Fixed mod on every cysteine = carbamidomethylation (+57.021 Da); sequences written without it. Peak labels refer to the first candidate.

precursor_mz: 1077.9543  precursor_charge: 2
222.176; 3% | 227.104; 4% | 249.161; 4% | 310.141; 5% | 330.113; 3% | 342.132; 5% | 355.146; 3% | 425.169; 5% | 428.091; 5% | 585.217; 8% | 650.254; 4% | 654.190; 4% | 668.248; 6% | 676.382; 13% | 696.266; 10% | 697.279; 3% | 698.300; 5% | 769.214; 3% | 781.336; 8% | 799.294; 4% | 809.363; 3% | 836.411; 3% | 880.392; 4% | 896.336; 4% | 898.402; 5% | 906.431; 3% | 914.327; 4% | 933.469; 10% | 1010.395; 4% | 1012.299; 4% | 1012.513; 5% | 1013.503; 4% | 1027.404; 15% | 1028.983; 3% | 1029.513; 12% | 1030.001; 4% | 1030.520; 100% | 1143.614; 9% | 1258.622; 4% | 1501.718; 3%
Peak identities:
222.176  y2
227.104  int PE
330.113  b3-H3PO4
342.132  int PED
355.146  int PPC
428.091  b3
585.217  int PEDQD
654.190  b5
676.382  y6
696.266  int PPCPED
698.300  int PEDQDL
769.214  b6
799.294  b7-H3PO4
836.411  y7
914.327  b8-H3PO4
933.469  y8
1012.299  b8
1012.513  y9-H2O
1013.503  y9-NH3
1027.404  b9-H3PO4
1030.520  y9
1143.614  y10
1258.622  y11
1501.718  y13
Likeliest peptide: MDT[Phospho]PEDQDLPPCPEDIAK[Label:2H(4)]
Match probability: 99%
Alternatives: none close
Calculated mass: 2153.8836 Da; Backbone bonds with an ion: 10 of 17; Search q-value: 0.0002; Taxon: Homo sapiens; Order not fixed by the main ion series: M1-T3, P4-E5, P13-I16, A17-K18

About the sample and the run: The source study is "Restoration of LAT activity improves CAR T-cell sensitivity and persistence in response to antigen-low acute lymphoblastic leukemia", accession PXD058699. organism=Homo sapiens. Conditions of this sample: strain: Jurkat (CD22BBz CAR clone) co-incubated with NALM6; material: cells; time: 15 min co-incubation; extract: phosphopeptides (TiO2 and Fe-NTA enrichment); fraction: high pH fraction 11. Protease: trypsin. Run on Q Exactive HF-X, fragmented with HCD.